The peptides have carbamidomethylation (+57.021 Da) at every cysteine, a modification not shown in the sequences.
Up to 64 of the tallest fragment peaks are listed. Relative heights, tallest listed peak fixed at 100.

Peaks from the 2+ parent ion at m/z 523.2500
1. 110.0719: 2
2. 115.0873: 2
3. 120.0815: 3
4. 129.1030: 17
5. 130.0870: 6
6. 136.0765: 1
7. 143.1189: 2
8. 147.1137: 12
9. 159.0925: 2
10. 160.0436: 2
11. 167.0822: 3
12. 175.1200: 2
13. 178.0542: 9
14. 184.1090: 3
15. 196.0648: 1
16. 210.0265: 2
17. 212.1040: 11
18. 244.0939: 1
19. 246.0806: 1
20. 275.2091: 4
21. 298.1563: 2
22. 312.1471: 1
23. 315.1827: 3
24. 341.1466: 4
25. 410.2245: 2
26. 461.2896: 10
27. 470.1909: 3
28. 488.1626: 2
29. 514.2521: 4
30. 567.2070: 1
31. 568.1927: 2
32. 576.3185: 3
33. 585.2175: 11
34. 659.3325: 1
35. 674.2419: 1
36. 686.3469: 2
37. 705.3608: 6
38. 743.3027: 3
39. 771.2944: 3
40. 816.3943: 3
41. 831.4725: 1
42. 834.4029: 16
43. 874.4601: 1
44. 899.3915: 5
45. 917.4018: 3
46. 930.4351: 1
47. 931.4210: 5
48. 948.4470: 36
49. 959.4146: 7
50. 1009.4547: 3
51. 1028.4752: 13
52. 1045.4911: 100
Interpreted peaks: 129.1030 is y1-H2O+, 130.0870 is y1-NH3+, 147.1137 is y1+, 159.0925 is W immonium, 184.1090 is a2+, 212.1040 is b2+, 244.0939 is int. NE, 275.2091 is y2+, 315.1827 is int. WK, 341.1466 is b3+, 461.2896 is y3+, 470.1909 is b4+, 488.1626 is int. NEED, 514.2521 is precursor-H2O++, 567.2070 is b5-H2O+, 568.1927 is b5-NH3+, 576.3185 is y4+, 585.2175 is b5+, 705.3608 is y5+, 743.3027 is a6+, 771.2944 is b6+, 816.3943 is y6-H2O+, 834.4029 is y6+, 899.3915 is b7+, 930.4351 is y7-H2O+, 931.4210 is y7-NH3+, 948.4470 is y7+
Potential peptides:
#1 PNEEDWKK (prob. 0.99)
Formula: C46H68N12O16
Monoisotopic mass: 1044.4876 Da
Mass error: -2.1 ppm
Cleavages seen: 7 of 7
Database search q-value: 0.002
Source protein: Heterogeneous nuclear ribonucleoprotein U-like protein 2 (HNRNPUL2, Q1KMD3)
Protein positions: 564-571
Species: Homo sapiens
Specificity: one end was not made by the enzyme

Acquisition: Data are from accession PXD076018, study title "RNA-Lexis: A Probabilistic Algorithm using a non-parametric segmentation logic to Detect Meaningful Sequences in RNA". Sample: Homo sapiens. Protein digestion was performed with trypsin. MS/MS acquired on Orbitrap Exploris 480. Where isotope peaks gave a fragment's charge, it was converted to its singly charged m/z.